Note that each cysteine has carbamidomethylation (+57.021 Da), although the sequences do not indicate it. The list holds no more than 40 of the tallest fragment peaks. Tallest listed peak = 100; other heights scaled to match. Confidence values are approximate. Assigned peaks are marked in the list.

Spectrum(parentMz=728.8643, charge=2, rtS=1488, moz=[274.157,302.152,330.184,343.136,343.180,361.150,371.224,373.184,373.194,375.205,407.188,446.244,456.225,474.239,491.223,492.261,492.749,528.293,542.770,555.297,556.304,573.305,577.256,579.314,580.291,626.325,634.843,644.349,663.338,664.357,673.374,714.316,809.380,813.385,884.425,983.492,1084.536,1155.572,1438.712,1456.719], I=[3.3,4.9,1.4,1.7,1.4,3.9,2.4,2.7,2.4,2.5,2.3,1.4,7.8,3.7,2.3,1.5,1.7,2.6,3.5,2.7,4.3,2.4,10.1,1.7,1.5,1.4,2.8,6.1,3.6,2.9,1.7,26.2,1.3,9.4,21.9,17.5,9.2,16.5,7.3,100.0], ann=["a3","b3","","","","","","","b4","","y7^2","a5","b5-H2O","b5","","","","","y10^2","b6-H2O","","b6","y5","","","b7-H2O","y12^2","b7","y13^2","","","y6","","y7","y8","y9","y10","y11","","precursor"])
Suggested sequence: MGIATVAVHSEADR
Estimated confidence: near certain, 99%
Also possible: none found
PTMs: none
Molecular formula: C60H101N19O21S
Theoretical neutral mass: 1455.7140 Da
Share of listed intensity explained: 85%
Bonds covered: 9 of 13
Taxon: Caulobacter vibrioides
Precursor neutral mass: 1455.714 Da
Peptide ends: one end was not made by the enzyme
Order taken from the database: S10-R14

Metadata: Source organism: Caulobacter vibrioides NA1000. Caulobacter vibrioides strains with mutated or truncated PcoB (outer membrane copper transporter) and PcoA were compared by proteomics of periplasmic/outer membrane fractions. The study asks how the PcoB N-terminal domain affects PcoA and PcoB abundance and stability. Proteolytic enzyme: trypsin. The measurements were made on timsTOF Pro.